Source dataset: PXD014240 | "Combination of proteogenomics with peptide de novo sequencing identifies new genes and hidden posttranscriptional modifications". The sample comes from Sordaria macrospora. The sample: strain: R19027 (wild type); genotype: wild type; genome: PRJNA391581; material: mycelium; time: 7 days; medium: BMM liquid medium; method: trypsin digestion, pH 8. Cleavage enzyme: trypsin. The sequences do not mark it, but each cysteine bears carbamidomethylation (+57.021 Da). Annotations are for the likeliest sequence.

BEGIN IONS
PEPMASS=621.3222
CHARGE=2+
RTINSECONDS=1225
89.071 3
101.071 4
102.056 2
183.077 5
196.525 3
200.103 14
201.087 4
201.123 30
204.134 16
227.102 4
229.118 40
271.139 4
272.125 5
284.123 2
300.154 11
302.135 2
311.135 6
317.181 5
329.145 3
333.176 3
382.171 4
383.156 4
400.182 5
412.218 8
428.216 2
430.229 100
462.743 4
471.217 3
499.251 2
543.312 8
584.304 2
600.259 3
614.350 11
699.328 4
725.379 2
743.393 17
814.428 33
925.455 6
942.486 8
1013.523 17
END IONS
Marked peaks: [(204.134, "y2 +GK"), (333.176, "y3 +E"), (430.229, "y4 +P"), (543.312, "y5 +I"), (614.350, "y6 +A"), (743.393, "y7 +E"), (814.428, "y8 +A"), (942.486, "y9 +Q"), (1013.523, "y10 +A"), (229.118, "b2 +VE"), (300.154, "b3 +A"), (428.216, "b4 +Q"), (499.251, "b5 +A"), (699.328, "b7 +EA"), (412.218, "y4-18"), (725.379, "y7-18"), (925.455, "y9-17"), (462.743, "y9-18^2"), (201.123, "a2"), (183.077, "int(EA-18)"), (200.103, "int(AQ)"), (201.087, "int(EA)"), (227.102, "int(PE)"), (271.139, "int(AQA)"), (272.125, "int(AEA)"), (284.123, "int(PEG)"), (311.135, "int(EAQ-18)"), (329.145, "int(EAQ)"), (400.182, "int(EAQA)"), (101.071, "immonium Q"), (102.056, "immonium E")]
Candidate: VEAQAEAIPEGK, very high
Molecular formula: C53H88N14O20; Calculated monoisotopic mass: 1240.6299 Da; Share of listed intensity explained: 93%; Backbone bonds with an ion: 9 of 11; Protein's organism: Sordaria macrospora; Neutral mass: 1240.630 Da; Residues whose order the peaks leave open: V1-E2, G11-K12